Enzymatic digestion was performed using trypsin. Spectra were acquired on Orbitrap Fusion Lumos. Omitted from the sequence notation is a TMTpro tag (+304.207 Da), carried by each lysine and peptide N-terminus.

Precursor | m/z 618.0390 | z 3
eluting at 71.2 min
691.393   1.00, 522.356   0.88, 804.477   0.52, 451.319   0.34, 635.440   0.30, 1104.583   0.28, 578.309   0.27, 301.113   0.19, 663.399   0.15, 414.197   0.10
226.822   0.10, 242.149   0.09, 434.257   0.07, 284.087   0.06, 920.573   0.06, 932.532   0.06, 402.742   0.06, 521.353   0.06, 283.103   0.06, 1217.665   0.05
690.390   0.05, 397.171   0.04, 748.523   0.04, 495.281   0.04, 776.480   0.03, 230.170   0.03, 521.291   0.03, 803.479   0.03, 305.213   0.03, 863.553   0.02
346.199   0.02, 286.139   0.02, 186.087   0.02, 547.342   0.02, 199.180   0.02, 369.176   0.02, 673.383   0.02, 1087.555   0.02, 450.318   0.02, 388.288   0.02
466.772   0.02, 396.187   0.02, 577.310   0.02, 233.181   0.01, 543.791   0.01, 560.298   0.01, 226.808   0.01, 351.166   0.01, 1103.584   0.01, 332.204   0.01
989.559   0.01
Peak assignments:
b4 691.393
y2 522.356
b5 804.477
y1 451.319
y3 635.440
b8 1104.583
b3 578.309
internal QGD 301.113
a4 663.399
internal IQGD 414.197
internal IQ 242.149
b1 434.257
y6 920.573
b6 932.532
b9 1217.665
y4 748.523
a5 776.480
b2 521.291
cleaved tag 305.213
y5 863.553
internal GDL 286.139
internal QG 186.087
b4-H2O 673.383
b8-NH3 1087.555
b3-H2O 560.298
b7 989.559
Top hit: ESGIIQGDLIAK
Est. probability: 99%
Not ruled out: n/a
Modifications: only the fixed ones | Molecular formula: C70[13C]14H144N16[15N]4O25 | Theoretical neutral mass: 1851.0963 Da | Error: -0.6 ppm | Intensity explained: 86% | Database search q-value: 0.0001 | Neutral mass: 1851.095 Da